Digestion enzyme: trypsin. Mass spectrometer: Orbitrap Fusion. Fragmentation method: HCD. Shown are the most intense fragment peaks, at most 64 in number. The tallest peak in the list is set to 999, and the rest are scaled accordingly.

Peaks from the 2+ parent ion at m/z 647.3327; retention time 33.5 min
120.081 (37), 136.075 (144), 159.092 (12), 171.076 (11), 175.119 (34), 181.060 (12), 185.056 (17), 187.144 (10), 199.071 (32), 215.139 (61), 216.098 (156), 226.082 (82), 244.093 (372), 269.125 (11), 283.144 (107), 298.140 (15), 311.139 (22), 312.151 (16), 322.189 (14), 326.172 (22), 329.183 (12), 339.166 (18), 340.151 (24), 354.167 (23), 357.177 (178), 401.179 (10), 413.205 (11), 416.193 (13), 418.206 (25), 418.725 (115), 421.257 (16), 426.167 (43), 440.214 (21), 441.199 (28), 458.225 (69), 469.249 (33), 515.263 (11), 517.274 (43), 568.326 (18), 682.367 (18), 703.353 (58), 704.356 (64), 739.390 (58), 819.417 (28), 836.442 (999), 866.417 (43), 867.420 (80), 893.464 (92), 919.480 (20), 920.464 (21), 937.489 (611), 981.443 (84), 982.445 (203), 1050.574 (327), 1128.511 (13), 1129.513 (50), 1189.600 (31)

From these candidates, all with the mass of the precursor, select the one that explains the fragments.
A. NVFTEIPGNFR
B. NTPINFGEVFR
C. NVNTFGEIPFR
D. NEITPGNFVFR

D, peptide NEITPGNFVFR. The number of matched b and y ions is 3 for A, 4 for B, 2 for C and 14 for D.

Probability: 0.99
Annotation: {"120.081": "immonium F", "175.119": "y1", "187.144": "internal IT-28", "215.139": "internal IT", "216.098": "a2", "226.082": "b2-18", "244.093": "b2", "269.125": "internal PGN", "322.189": "y2", "329.183": "a3", "339.166": "b3-18", "340.151": "b3-17", "357.177": "b3", "416.193": "internal PGNF", "418.725": "y7^2", "421.257": "y3", "440.214": "b4-18", "441.199": "b4-17", "458.225": "b4", "469.249": "y8^2", "515.263": "internal PGNFV", "517.274": "y9-17^2", "568.326": "y4", "682.367": "y5", "739.390": "y6", "819.417": "y7-17", "836.442": "y7", "919.480": "y8-18", "920.464": "y8-17", "937.489": "y8", "1050.574": "y9"}
Likely interfering peptide: YFDYWVNER, 2+, precursor 646.29. Ions: b2 311.139, y3 418.206, b3 426.167, y5 703.353, y6 866.417, y7 981.443, y8 1128.511